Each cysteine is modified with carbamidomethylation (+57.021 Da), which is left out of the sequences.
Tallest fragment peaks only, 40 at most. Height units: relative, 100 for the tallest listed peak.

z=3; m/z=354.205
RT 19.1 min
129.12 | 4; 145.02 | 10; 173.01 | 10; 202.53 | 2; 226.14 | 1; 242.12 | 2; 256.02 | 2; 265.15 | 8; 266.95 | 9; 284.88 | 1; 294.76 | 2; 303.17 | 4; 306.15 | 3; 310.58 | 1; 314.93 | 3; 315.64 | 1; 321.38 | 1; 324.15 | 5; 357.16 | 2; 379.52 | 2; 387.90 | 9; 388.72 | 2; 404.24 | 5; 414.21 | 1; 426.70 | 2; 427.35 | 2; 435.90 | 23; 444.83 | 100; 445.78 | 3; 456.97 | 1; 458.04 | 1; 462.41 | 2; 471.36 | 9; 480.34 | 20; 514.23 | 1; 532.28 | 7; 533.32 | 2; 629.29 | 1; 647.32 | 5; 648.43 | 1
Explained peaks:
- y3 +GVK, 303.17
- y4 +T, 404.24
- y6 +GA, 532.28
- y6++, 266.95
- y7 +N[Deamidated], 647.32
- y7++, 324.15
- y8++ +K, 387.90
- y9++ +L, 444.83
- y10++ +A, 480.34
- b2 +TA, 173.01
- b5++ +LKN[Deamidated], 265.15
- y1-H2O, 129.12
- y9-H2O++, 435.90
- y10-H2O++, 471.36
- a2, 145.02
- y6 isotope, 533.32
- y7 isotope, 648.43
Peptide candidates:
1. TALKN[Deamidated]GATGVK, 98%
Mods: deamidation on N5 | Monoisotopic mass: 1059.5924 Da | Explained intensity: 85% | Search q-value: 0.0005 | Taxon: Mesomycoplasma hyopneumoniae | Observed mass: 1059.593 Da | Residues whose order the peaks leave open: G6-A7, G9-K11

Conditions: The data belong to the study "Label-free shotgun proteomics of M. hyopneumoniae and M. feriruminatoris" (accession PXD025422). Species in the dataset: Mesomycoplasma hyopneumoniae 232 and Mycoplasma feriruminatoris. Sample conditions: strain: 232; material: cells; medium: Hayflick medium without glucose with 0.5% sodium pyruvate; time: 48 h growth. The peptides come from proteins digested with trypsin. The spectra come from LTQ Orbitrap Velos, and fragmentation was by CID. Fragment m/z values are accurate only to about 0.5.